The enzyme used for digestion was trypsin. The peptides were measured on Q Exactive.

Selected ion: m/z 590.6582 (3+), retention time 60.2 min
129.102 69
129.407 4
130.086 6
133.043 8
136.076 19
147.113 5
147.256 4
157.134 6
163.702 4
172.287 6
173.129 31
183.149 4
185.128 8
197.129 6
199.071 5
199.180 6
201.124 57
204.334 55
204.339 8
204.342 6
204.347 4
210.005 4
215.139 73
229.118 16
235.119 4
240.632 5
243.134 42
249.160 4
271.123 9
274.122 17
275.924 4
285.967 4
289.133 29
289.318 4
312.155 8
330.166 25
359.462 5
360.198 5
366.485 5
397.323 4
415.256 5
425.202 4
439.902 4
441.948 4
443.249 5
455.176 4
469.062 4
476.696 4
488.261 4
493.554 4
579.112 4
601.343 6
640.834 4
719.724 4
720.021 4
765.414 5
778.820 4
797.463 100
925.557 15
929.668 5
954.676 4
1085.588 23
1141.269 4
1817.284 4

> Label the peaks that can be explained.
immonium C(cam) = 133.043 | a2+ = 215.139 | b2+ = 243.134 | b3-H2O+ = 312.155 | b3+ = 330.166 | y3+ = 360.198 | a4+ = 415.256 | b4+ = 443.249 | y4+ = 488.261 | y5+ = 601.343 | y7+ = 797.463 | y8+ = 925.557 | y9+ = 1085.588

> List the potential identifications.
  IESLELC(cam)KPVLQQGR, 99%

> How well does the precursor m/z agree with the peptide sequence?
The deviation from the calculated m/z of 590.6575 is +1.3 ppm.